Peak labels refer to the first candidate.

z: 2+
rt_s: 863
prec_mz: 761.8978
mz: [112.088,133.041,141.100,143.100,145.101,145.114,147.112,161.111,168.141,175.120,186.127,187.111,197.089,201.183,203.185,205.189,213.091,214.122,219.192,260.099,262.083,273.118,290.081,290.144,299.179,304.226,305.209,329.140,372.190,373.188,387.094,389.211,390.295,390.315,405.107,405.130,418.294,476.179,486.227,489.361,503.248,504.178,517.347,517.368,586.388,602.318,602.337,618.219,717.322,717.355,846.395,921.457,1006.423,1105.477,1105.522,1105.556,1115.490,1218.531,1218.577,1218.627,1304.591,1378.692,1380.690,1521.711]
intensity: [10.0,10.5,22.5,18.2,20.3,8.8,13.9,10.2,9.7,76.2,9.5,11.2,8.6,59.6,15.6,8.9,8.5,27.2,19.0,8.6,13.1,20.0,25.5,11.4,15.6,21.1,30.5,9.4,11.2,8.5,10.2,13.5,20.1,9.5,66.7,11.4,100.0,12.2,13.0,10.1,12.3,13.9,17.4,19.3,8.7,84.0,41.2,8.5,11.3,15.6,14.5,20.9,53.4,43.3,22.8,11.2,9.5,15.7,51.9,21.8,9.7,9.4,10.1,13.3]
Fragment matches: 175.120 y1 +R; 290.144 y2 +D; 389.211 y3 +V; 503.248 y4 +N; 602.318 y5 +V; 717.355 y6 +D; 846.395 y7 +E; 1006.423 y8 +C[Carbamidomethyl]; 1105.477 y9 +V; 418.294 b1 +[iTRAQ8plex]-L; 517.368 b2 +V; 921.457 b5 +C[Carbamidomethyl]ED; 273.118 y2-NH3; 372.190 y3-NH3; 486.227 y4-NH3; 390.295 a1; 489.361 a2; 387.094 internal C[Carbamidomethyl]ED-H2O; 405.107 internal C[Carbamidomethyl]ED; 133.041 imm(C(cam)); 305.209 cleaved tag
Plausible peptides:
1. [iTRAQ8plex]-LVC[Carbamidomethyl]EDVNVDR (high)
Mods: an iTRAQ 8-plex tag on the N-terminus and carbamidomethylation on C3 | Formula: C56[13C]7H107N18[15N]O22S | Calculated mass: 1521.7764 Da | Matched intensity: 49% | Backbone bonds with an ion: 9 of 9 | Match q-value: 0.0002 | From protein: Rap1 GTPase-activating protein (Rap1gap, A0A8I5ZN32) | Residues: 223-232 | Residues whose order the peaks leave open: none

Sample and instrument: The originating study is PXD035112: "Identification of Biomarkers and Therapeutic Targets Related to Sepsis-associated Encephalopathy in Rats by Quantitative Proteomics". The biological material was derived from Rattus norvegicus. The study looks for brain proteins altered in sepsis-associated encephalopathy in a rat model. Rats got cecal ligation and puncture (CLP) or sham surgery, whole brains were taken 24 h later, and pooled brain lysates from both groups were compared by isobaric-labelled quantitative proteomics. The sample: strain: Sprague-Dawley; material: whole brain tissue; time: 24 h after surgery; mixed groups: cecal ligation and puncture sepsis and sham surgery. Proteolytic enzyme: trypsin. Instrument | TripleTOF 5600.